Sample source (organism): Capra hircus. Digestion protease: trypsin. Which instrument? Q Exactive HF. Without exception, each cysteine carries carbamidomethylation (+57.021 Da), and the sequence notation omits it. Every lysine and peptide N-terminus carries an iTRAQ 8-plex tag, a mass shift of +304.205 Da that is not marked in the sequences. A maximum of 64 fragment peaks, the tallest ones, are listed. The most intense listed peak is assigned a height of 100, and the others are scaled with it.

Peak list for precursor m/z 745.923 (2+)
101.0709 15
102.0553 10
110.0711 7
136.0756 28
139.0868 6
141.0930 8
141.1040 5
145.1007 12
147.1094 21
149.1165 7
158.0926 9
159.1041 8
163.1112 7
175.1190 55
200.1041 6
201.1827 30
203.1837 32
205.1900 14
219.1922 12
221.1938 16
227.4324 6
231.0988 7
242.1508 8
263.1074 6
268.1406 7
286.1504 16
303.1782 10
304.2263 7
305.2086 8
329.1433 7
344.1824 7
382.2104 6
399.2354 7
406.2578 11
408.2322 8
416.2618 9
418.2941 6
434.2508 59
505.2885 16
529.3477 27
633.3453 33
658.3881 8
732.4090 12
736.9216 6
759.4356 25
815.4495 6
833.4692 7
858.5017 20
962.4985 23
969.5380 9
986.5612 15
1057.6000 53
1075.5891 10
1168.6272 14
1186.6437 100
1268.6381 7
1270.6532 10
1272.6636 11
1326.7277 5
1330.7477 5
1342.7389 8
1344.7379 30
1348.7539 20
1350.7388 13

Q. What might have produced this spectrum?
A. EAQVTELLQR
Assignment confidence: 0.99

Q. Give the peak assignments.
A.
175.1190,y_1+
303.1782,y_2+
416.2618,y_3+
529.3477,y_4+
658.3881,y_5+
759.4356,y_6+
858.5017,y_7+
986.5612,y_8+
1057.6000,y_9+
434.2508,b_1+
505.2885,b_2+
633.3453,b_3+
732.4090,b_4+
833.4692,b_5+
962.4985,b_6+
1075.5891,b_7+
158.0926,y_1-NH3+
286.1504,y_2-NH3+
399.2354,y_3-NH3+
969.5380,y_8-NH3+
815.4495,b_5-H2O+
406.2578,a_1+
736.9216,precursor-H2O++
200.1041,internal AQ
231.0988,internal TE
242.1508,internal LQ
344.1824,internal TEL
101.0709,imm(Q)
102.0553,imm(E)